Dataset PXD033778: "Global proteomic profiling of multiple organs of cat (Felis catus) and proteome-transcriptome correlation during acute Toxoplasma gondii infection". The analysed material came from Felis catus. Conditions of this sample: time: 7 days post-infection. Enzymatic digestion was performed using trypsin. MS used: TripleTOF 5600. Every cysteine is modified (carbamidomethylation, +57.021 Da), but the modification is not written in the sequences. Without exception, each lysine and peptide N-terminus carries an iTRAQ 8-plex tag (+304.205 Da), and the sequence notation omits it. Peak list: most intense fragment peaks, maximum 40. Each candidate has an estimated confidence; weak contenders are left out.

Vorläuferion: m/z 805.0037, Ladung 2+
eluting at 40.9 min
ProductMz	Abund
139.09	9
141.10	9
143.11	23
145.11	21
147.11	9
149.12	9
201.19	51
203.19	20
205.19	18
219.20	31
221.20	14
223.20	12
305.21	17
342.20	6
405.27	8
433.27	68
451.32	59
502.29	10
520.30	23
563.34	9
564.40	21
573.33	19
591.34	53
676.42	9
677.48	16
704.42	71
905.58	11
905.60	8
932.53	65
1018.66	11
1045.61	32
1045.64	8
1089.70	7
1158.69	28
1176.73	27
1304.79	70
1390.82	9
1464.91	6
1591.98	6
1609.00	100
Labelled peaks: {"intact tag": 305.21, "a(1)": 405.27, "b(1)": 433.27, "y(1)": 451.32, "b(2)-H2O": 502.29, "b(2)": 520.30, "a(3)": 563.34, "y(2)": 564.40, "b(3)-H2O": 573.33, "b(3)": 591.34, "a(4)": 676.42, "y(3)": 677.48, "b(4)": 704.42, "y(5)": 905.60, "b(6)": 932.53, "y(6)": 1018.66, "b(7)": 1045.61, "y(7)": 1089.70, "b(8)": 1158.69, "y(8)": 1176.73, "precursor": 1609.00}
Candidate sequences:
* QSALVELLK - 99%
PTMs: only the fixed ones
Chemical formula: C59[13C]14H129N17[15N]2O20
Precursor error: -8.9 ppm
Backbone bonds with an ion: 7 of 8
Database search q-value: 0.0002
Protein: Albumin (ALB, P49064)
Taxon: Felis catus